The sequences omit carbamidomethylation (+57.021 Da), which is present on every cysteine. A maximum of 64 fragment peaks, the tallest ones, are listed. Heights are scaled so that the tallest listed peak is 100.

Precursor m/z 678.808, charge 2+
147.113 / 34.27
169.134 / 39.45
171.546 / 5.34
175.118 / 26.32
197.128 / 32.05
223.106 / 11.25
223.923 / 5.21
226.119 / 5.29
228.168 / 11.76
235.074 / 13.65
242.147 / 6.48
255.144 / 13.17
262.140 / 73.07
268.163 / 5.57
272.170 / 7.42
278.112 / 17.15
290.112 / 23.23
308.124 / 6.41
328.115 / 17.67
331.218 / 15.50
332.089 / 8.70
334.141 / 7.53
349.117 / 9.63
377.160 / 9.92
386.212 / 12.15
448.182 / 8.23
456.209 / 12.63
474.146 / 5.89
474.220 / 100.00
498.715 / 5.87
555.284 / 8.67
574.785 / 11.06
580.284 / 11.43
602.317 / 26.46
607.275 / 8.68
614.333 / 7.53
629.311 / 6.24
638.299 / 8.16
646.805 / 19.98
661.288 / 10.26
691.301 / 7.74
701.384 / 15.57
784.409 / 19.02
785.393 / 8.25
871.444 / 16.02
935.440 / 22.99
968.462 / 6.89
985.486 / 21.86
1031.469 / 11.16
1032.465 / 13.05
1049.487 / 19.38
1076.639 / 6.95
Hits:
  GSYNSM(+15.99)VKPDDK 99%
Modified residues: oxidation on M6 | Molecular formula: C56H89N15O22S | Share of listed intensity explained: 53% | Cleavages seen: 8 of 11 | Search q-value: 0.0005 | Taxon: Cupriavidus metallidurans | Observed mass: 1355.601 Da | Peptide ends: one end was not made by the enzyme | Stretches of unproven order: G1-Y3, S5-M6
Labelled peaks:
147.113 y1 +K
262.140 y2 +D
377.160 y3 +D
474.220 y4 +P
602.317 y5 +K
701.384 y6 +V
935.440 y8 +SM(+15.99)
1049.487 y9 +N
308.124 b3 +GSY
456.209 y4-H2O
1031.469 y9-H2O
1032.465 y9-NH3
290.112 b3-H2O
691.301 b7-CH4SO
235.074 internal-SM(+15.99)
278.112 internal-YN
328.115 internal-PDD
334.141 internal-SM(+15.99)V
349.117 internal-NSM(+15.99)

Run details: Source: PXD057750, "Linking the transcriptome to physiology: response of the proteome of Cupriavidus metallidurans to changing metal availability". Material from Cupriavidus metallidurans CH34 was analysed. The sample: medium: Tris-buffered mineral salt medium with sodium gluconate. The peptides come from proteins digested with trypsin. Fragmentation by HCD; spectra measured on Orbitrap Exploris 480.